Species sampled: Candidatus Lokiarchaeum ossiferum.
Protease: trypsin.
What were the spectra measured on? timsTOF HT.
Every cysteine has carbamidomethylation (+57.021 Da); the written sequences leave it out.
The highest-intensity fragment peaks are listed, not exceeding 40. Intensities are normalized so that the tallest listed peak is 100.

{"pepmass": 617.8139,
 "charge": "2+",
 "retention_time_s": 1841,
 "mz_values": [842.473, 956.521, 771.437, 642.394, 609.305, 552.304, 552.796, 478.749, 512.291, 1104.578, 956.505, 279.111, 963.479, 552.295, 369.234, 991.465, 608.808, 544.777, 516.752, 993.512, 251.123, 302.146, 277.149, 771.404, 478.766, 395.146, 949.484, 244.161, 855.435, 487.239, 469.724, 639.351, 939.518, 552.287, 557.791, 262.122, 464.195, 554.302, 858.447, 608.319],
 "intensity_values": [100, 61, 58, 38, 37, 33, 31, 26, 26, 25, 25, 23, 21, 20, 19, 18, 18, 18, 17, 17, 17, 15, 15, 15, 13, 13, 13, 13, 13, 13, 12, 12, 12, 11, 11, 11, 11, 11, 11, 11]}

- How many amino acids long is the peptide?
  10 amino acid residues.

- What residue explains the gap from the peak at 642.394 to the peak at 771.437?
  Observed 129.043, residue mass 129.043, matched to glutamate (E).

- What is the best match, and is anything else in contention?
  MFNAEERLPK [0.99]

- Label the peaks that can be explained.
  842.47: y7
956.52: y8
771.44: y6
642.39: y5
609.31: parent-NH3++
279.11: b2
552.30: y9++
991.47: b8
608.81: parent-H2O++
251.12: a2
478.77: y8++
244.16: y2
487.24: b8-H2O++
464.20: b4

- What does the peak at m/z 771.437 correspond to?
  m/z 771.437 is due to y6, that is, the last 6 residues (EERLPK), charge 1+.